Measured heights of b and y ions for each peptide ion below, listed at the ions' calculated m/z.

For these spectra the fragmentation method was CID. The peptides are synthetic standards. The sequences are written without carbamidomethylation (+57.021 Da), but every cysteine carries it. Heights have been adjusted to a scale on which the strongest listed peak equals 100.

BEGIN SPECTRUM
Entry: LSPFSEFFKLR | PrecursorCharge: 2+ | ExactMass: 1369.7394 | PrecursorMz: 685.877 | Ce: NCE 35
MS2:
201.123 | 1 b2
288.203 | 1 y2
298.176 | 1 b3
355.721 | 1 y5++
416.298 | 2 y3
420.242 | 1 y6++
445.245 | 1 b4
463.758 | 1 y7++
532.277 | 1 b5
537.293 | 2 y8++
542.279 | 1 b9++
563.366 | 2 y4
585.819 | 100 y9++
629.335 | 13 y10++
661.319 | 1 b6
710.435 | 4 y5
808.388 | 1 b7
839.477 | 2 y6
926.509 | 8 y7
955.456 | 1 b8
1073.578 | 2 y8
1083.551 | 1 b9
1170.631 | 4 y9
1196.635 | 1 b10
1257.663 | 1 y10
END SPECTRUM

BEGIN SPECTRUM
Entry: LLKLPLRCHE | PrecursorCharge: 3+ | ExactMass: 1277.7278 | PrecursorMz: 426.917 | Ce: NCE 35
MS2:
143.063 | 1 y2++
148.060 | 3 y1
178.139 | 1 b3++
223.079 | 1 y3++
227.175 | 10 b2
283.207 | 1 b5++
285.119 | 1 y2
355.270 | 3 b3
357.671 | 1 y5++
406.198 | 20 y6++
417.800 | 5 b7++
445.150 | 2 y3
462.740 | 23 y7++
468.354 | 2 b4
526.787 | 100 y8++
565.407 | 1 b5
566.345 | 15 b9++
583.329 | 43 y9++
601.251 | 1 y4
678.491 | 1 b6
714.335 | 1 y5
811.388 | 14 y6
834.592 | 1 b7
924.472 | 2 y7
994.623 | 1 b8
END SPECTRUM

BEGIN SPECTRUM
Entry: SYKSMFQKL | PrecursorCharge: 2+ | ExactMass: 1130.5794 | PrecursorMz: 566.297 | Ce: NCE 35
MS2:
251.103 | 11 b2
260.197 | 33 y2
299.139 | 1 b5++
377.202 | 1 y6++
379.198 | 8 b3
388.255 | 9 y3
436.702 | 1 b7++
441.249 | 76 y7++
466.230 | 11 b4
522.781 | 14 y8++
535.324 | 36 y4
597.270 | 26 b5
666.364 | 23 y5
744.339 | 29 b6
753.396 | 100 y6
872.397 | 79 b7
881.491 | 49 y7
1000.492 | 12 b8
1044.555 | 1 y8
END SPECTRUM

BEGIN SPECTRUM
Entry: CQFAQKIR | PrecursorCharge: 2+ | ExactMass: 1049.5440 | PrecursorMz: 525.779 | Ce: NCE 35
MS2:
175.119 | 16 y1
288.203 | 4 y2
289.096 | 7 b2
308.200 | 1 y5++
381.735 | 2 y6++
382.181 | 3 b6++
416.298 | 10 y3
436.165 | 12 b3
445.764 | 4 y7++
507.202 | 100 b4
544.357 | 7 y4
615.394 | 12 y5
635.261 | 5 b5
762.462 | 18 y6
763.356 | 10 b6
876.440 | 21 b7
890.521 | 1 y7
END SPECTRUM

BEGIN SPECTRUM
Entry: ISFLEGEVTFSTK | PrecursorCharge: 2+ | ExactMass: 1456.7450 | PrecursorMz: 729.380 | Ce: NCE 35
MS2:
248.160 | 2 y2
335.193 | 12 y3
348.192 | 11 b3
406.213 | 1 y7++
461.276 | 10 b4
482.261 | 24 y4
499.245 | 1 y9++
555.787 | 2 y10++
583.309 | 31 y5
590.318 | 20 b5
629.322 | 32 y11++
647.340 | 5 b6
672.838 | 12 y12++
682.377 | 20 y6
776.383 | 9 b7
811.420 | 13 y7
868.441 | 100 y8
875.451 | 13 b8
976.499 | 7 b9
997.484 | 76 y9
1110.568 | 24 y10
1123.567 | 7 b10
1210.599 | 2 b11
1257.636 | 13 y11
1311.647 | 2 b12
1344.668 | 5 y12
END SPECTRUM

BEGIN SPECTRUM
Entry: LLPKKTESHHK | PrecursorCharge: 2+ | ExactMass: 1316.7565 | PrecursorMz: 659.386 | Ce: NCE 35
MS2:
227.175 | 2 b2
421.231 | 1 y3
433.728 | 2 y7++
508.263 | 5 y4
546.301 | 100 y9++
586.333 | 13 b10++
602.844 | 7 y10++
637.305 | 14 y5
738.353 | 7 y6
810.508 | 5 b7
866.448 | 14 y7
994.543 | 2 y8
1034.599 | 9 b9
1091.596 | 6 y9
1171.658 | 3 b10
END SPECTRUM

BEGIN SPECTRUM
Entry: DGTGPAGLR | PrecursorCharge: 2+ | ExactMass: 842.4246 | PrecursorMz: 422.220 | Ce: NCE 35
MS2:
173.056 | 4 b2
175.119 | 14 y1
257.161 | 12 y5++
274.103 | 46 b3
285.672 | 6 y6++
288.203 | 6 y2
331.125 | 26 b4
336.195 | 46 y7++
345.224 | 23 y3
364.706 | 5 y8++
416.262 | 3 y4
428.178 | 1 b5
499.215 | 8 b6
513.314 | 73 y5
556.236 | 2 b7
570.336 | 100 y6
669.320 | 10 b8
671.383 | 8 y7
END SPECTRUM

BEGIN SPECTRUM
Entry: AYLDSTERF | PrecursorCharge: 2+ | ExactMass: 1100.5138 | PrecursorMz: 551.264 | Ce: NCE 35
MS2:
166.086 | 5 y1
235.108 | 59 b2
320.158 | 1 y5++
322.187 | 10 y2
348.192 | 27 b3
377.672 | 1 y6++
434.214 | 24 y7++
451.230 | 20 y3
463.219 | 22 b4
468.725 | 39 b8++
515.746 | 11 y8++
550.251 | 1 b5
552.278 | 1 y4
639.310 | 38 y5
651.298 | 5 b6
754.337 | 98 y6
780.341 | 3 b7
867.421 | 100 y7
936.442 | 20 b8
1030.484 | 1 y8
END SPECTRUM